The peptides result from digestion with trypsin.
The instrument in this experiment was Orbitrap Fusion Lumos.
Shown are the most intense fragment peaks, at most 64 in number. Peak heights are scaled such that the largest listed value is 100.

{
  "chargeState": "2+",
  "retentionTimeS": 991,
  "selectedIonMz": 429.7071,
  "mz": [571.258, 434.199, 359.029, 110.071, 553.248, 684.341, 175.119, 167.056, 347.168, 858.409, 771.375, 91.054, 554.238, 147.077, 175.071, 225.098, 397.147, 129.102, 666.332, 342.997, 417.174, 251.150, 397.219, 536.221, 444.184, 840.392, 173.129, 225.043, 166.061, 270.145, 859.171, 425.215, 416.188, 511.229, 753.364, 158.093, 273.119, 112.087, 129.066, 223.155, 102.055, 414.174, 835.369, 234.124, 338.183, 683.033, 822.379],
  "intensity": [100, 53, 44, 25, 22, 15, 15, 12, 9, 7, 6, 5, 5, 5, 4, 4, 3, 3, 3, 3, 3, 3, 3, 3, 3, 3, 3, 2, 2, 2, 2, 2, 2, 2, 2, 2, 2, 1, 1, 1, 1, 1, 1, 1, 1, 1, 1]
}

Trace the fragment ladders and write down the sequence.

The precursor has m/z 429.7071 and charge 2+, which gives a neutral mass of 857.400 Da.

y ladder from the C-terminus, baseline water + proton = 19.018:
y1 175.119: +156.101 = R
y3 347.168: +172.049 = maybe D + G; order not shown
y4 434.199: +87.031 = S
y5 571.258: +137.059 = H
y6 684.341: +113.083 = L/I
y7 771.375: +87.034 = S
MH+ - last y ion: 87.03 = S

Reading from the N-terminal end, the b series starts at a proton (1.007):
b2 175.071: +174.064 = a gap consistent with S + S
b4 425.215: +250.144 = maybe H + L/I; order not shown

These steps get as far as SSLHS[172.049]R, leaving the gaps open. Mass does not tell L from I, so L stands for either.

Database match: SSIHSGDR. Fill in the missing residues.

Gap 172.049 -> GD (172.048)
Peptide mass: 857.399 Da (calculated).

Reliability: very high, 99%
Assigned peaks: 175.119 -> y1; 347.168 -> y3; 434.199 -> y4; 571.258 -> y5; 684.341 -> y6; 771.375 -> y7; 175.071 -> b2; 425.215 -> b4; 158.093 -> y1-17; 273.119 -> y2-17; 416.188 -> y4-18; 417.174 -> y4-17; 553.248 -> y5-18; 554.238 -> y5-17; 666.332 -> y6-18; 753.364 -> y7-18; 270.145 -> b3-18; 147.077 -> a2; 397.219 -> a4; 858.409 -> precursor; 223.155 -> int. IH-28; 225.098 -> int. HS; 251.150 -> int. IH; 338.183 -> int. SIH; 397.147 -> int. HSGD; 110.071 -> imm H; 112.087 -> imm R-17